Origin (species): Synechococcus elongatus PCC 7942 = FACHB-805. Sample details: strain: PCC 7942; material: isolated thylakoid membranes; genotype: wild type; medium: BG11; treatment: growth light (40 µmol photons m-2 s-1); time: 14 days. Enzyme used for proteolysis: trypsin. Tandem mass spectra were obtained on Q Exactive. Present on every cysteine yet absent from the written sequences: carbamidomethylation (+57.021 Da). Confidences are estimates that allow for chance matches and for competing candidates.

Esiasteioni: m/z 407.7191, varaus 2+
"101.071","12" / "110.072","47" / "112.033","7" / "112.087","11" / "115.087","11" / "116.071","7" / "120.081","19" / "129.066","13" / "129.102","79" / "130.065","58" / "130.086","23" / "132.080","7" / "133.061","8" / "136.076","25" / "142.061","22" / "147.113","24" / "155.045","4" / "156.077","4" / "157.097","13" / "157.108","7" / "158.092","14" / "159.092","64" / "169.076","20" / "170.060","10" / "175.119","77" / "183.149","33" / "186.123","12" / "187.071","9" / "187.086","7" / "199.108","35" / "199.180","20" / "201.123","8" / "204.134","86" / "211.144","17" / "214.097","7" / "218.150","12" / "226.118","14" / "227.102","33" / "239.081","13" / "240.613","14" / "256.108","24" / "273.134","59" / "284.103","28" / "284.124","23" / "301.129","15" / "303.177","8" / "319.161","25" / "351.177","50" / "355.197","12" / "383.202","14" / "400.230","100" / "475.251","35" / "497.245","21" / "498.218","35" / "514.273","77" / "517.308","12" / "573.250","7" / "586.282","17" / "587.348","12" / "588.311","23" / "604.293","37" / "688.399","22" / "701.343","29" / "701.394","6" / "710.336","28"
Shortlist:
- IPEGVDGK: 99%
Modified residues: none; Monoisotopic mass: 813.4232 Da; Precursor error: +0.5 ppm; Share of listed intensity explained: 32%; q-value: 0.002; Measured neutral mass: 813.424 Da; Order not shown by the fragments: G4-V5
Assigned peaks:
129.10 y1-H2O+
130.09 y1-NH3+
147.11 y1+
183.15 a2+
186.12 y2-H2O+
204.13 y2+
211.14 b2+
284.12 internal PEG
319.16 y3+
351.18 y7++
475.25 y5+
498.22 internal PEGVD
586.28 y6-H2O+
604.29 y6+
701.34 y7+